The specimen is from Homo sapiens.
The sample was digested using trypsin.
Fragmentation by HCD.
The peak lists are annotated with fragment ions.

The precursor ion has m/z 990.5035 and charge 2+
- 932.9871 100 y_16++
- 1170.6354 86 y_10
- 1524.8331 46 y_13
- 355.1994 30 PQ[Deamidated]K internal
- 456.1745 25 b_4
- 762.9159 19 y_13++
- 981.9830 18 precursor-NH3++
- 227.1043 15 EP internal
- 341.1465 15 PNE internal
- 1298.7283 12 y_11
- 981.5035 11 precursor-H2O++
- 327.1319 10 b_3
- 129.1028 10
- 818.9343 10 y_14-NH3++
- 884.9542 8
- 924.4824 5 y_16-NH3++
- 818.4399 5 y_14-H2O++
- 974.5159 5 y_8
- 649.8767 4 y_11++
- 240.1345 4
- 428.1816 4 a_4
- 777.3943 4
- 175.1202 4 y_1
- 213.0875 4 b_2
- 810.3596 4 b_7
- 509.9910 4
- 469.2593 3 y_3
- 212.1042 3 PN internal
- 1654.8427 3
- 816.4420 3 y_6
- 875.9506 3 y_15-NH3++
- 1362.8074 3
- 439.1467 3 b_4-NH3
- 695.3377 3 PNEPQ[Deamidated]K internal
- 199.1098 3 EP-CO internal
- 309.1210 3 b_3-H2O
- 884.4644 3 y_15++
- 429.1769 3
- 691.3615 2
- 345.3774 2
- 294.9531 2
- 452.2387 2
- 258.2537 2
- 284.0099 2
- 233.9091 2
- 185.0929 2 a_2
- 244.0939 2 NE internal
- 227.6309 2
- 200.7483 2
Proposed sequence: DPNEPQ[Deamidated]KPVSAYALFFR
Conf.: almost certain
Modified residues: deamidation on Q6 | Intensity explained: 89% | Backbone bonds with an ion: 10 of 16